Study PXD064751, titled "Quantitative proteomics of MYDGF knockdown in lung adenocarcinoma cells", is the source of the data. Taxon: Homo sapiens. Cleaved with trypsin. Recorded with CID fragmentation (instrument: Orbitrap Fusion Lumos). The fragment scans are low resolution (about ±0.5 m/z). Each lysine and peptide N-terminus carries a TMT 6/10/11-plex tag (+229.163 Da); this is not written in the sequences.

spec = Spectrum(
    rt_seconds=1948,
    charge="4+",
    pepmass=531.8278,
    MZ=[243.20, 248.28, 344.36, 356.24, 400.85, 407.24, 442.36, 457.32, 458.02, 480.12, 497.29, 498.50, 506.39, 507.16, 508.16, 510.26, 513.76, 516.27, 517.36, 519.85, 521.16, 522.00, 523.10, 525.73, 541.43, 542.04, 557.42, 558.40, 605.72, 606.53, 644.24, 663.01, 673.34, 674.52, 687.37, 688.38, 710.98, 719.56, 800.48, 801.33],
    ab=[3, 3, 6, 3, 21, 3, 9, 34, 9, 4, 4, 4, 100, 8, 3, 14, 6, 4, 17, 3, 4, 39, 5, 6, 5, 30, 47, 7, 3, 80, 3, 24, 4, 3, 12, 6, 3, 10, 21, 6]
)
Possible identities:
1. TQVELLEAPTPALKR (confidence 0.99)
Modified residues: only the fixed ones
Elemental formula: C90[13C]8H168N22[15N]2O27
Calculated monoisotopic mass: 2123.2720 Da
Mass error: +4.8 ppm
Explained intensity: 72%
Bond coverage: 6 of 14
Protein: Glycogen [starch] synthase, muscle (GYS1, P13807)
Residues: 75-89
Measured neutral mass: 2123.282 Da
Order not fixed by the main ion series: T1-E4, T10-R15
Fragment matches:
506.39	y7++
606.53	y9++
557.42	b8++
522.00	b7++
542.04	y8++
663.01	y10++
400.85	b5++
800.48	b5
687.37	b4
719.56	y11++
458.02	y6++
442.36	y10+++ or b2-NH3
801.33	b5 13C
688.38	b4 13C